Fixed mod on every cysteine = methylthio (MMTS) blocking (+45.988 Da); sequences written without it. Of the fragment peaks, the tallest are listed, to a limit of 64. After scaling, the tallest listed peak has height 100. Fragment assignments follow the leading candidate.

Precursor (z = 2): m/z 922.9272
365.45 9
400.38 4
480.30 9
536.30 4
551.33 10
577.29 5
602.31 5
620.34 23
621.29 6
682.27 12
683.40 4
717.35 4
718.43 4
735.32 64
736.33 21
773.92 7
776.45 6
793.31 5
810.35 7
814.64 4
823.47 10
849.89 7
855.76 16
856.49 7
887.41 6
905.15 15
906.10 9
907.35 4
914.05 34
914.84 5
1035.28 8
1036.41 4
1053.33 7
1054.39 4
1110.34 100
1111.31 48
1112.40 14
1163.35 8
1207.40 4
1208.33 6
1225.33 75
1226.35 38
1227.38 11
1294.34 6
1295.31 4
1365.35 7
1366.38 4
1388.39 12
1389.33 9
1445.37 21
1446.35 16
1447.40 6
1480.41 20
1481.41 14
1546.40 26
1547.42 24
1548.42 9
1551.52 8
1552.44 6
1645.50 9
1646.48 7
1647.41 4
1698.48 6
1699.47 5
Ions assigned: [(480.30, "y4"), (551.33, "y5"), (602.31, "b6-H2O"), (620.34, "b6"), (621.29, "b6 isotope"), (682.27, "y6"), (683.40, "y6 isotope"), (717.35, "b7-H2O"), (735.32, "b7"), (736.33, "b7 isotope"), (793.31, "y7-NH3"), (810.35, "y7"), (823.47, "y15++"), (887.41, "y16++"), (914.05, "precursor-H2O++"), (1053.33, "y9"), (1054.39, "y9 isotope"), (1110.34, "y10"), (1111.31, "y10 isotope"), (1163.35, "b11"), (1207.40, "y11-H2O"), (1208.33, "y11-NH3"), (1225.33, "y11"), (1226.35, "y11 isotope"), (1294.34, "b12"), (1295.31, "b12 isotope"), (1365.35, "b13"), (1366.38, "b13 isotope"), (1388.39, "y12"), (1389.33, "y12 isotope"), (1445.37, "y13"), (1446.35, "y13 isotope"), (1480.41, "b14"), (1481.41, "b14 isotope"), (1546.40, "y14"), (1547.42, "y14 isotope"), (1551.52, "b15"), (1552.44, "b15 isotope"), (1645.50, "y15"), (1646.48, "y15 isotope"), (1698.48, "b16"), (1699.47, "b16 isotope")]
Possible sequences: {"AKVTGYN[+0.9840]GNEQMADAFK": "99%"}
Chemical formula: C79H121N21O28S; Calculated mass: 1843.8411 Da; Explained intensity: 82%; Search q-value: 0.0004; Source protein: Malate dehydrogenase (BEMITA_LOCUS7551, A0A7S5HG64); Residues: 79-95; Precursor neutral mass: 1843.840 Da

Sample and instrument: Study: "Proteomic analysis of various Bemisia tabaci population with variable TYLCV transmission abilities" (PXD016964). organism=Bemisia tabaci. Whole-body proteomes of nine laboratory-reared whitefly populations from two cryptic species (MEAM1 and MED) differing in their ability to transmit Tomato yellow leaf curl virus were compared. The aim was to find insect and bacterial symbiont proteins associated with efficient virus transmission, with three biological and three technical replicates per population. Sample details: material: whole adult insects; medium: cotton seedlings. Digestion enzyme: trypsin. Instrument used: LTQ Orbitrap Velos. The fragment scans are low resolution (about ±0.5 m/z).